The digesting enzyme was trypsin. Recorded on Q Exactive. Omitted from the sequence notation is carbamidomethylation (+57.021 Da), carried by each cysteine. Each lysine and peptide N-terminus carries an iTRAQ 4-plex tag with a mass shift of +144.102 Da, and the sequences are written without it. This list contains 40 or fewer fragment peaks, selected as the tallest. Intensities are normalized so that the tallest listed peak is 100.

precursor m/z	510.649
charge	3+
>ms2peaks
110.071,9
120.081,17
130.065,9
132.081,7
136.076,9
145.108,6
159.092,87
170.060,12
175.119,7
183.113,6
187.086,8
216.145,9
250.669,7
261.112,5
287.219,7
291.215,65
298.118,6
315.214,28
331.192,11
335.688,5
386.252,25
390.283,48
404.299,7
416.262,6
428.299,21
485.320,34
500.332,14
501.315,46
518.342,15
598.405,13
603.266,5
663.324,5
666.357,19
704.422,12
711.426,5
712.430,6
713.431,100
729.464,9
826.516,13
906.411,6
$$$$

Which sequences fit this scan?
AVLGLDLWQVK (99%)

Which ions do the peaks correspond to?
b6	713.431
imm W	159.092
y1	291.215
y2	390.283
y3-NH3	501.315
b4	485.320
b2	315.214
b3	428.299
y3	518.342
y3-H2O	500.332
b7	826.516
b5	598.405
y4	704.422
b1	216.145
a2	287.219
whole tag	145.108